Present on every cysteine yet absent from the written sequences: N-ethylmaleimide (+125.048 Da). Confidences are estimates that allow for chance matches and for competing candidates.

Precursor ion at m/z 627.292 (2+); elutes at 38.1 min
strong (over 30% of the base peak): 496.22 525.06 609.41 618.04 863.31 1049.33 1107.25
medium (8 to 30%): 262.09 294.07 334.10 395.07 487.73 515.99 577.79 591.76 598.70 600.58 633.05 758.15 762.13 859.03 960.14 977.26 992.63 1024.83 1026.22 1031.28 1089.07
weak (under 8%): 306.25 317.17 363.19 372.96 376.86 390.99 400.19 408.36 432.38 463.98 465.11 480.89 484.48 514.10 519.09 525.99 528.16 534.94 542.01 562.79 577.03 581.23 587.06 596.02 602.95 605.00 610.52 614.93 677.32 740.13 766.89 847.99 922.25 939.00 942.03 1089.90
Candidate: GFGETEHTTFK (0.99)
Intensity explained: 56%
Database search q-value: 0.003
Protein: Sucrase-isomaltase, intestinal (Mgam, A0A571BF69)
Observed mass: 1252.569 Da
Marked peaks: 262.09 b3 | 294.07 y2 | 317.17 y5 2+ | 372.96 b4-H2O | 390.99 b4 | 395.07 y3 | 487.73 y8-H2O 2+ | 496.22 y4 | 525.06 y9 2+ | 598.70 y10 2+ | 602.95 b6-H2O | 618.04 p-H2O 2+ | 633.05 y5 | 740.13 b7-H2O | 758.15 b7 | 762.13 y6 | 859.03 b8 | 863.31 y7 | 960.14 b9 | 1031.28 y9-H2O | 1049.33 y9 | 1107.25 b10

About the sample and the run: Digestion: trypsin. MS instrument: Orbitrap Fusion Lumos | fragmentation: CID. Fragment tolerance: 0.5 m/z.